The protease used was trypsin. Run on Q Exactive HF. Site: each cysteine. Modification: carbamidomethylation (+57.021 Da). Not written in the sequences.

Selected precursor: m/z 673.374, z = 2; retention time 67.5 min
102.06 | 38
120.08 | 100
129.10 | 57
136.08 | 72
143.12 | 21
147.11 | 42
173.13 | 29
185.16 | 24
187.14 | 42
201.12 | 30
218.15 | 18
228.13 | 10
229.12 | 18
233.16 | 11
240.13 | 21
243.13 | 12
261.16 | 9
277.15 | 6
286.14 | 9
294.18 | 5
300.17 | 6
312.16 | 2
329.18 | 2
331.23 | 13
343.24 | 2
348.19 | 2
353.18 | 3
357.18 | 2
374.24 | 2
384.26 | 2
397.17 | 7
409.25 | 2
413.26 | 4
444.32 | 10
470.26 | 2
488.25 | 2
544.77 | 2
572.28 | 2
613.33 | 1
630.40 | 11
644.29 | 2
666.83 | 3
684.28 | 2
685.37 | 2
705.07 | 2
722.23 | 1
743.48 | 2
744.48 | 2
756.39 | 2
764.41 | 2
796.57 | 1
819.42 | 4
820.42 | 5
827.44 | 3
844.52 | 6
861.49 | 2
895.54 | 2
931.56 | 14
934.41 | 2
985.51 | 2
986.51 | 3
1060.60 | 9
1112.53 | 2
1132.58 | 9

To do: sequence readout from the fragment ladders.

The precursor at m/z 673.374, charge 2+, has a neutral mass of 1344.733 Da.

From a start of water plus a proton (19.018), the y ions read from the C-terminal end:
y1 147.11: +128.09 = K
y2 218.15: +71.04 = A
y3 331.23: +113.08 = L/I
y4 444.32: +113.09 = L/I
y5 630.40: +186.08 = W
y6 743.48: +113.08 = L/I
y7 844.52: +101.04 = T
y8 931.56: +87.04 = S
y9 1060.60: +129.04 = E
Gap between the last y ion and the whole peptide (MH+): 285.14 = a gap that could be E + R, or V + W

Together the steps give <285.14>ESTLWLLAK, with each open stretch written as its mass. I and L are not distinguished.

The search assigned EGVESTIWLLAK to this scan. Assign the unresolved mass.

The gap of 285.14 is EGV, calculated 285.132.
Total: 1344.729 Da calculated, 1344.733 Da from the precursor.

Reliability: 95%
Not ruled out: EVGESTIWLLAK (5%)
Peak assignments (best match):
a1	102.06
y1-H2O	129.10
y1	147.11
y2-NH3	201.12
y2	218.15
b3	286.14
y3	331.23
b4-H2O	397.17
internal-IWL	413.26
y4	444.32
internal-STIW	488.25
y5	630.40
y6	743.48
y7	844.52
y8	931.56
y9	1060.60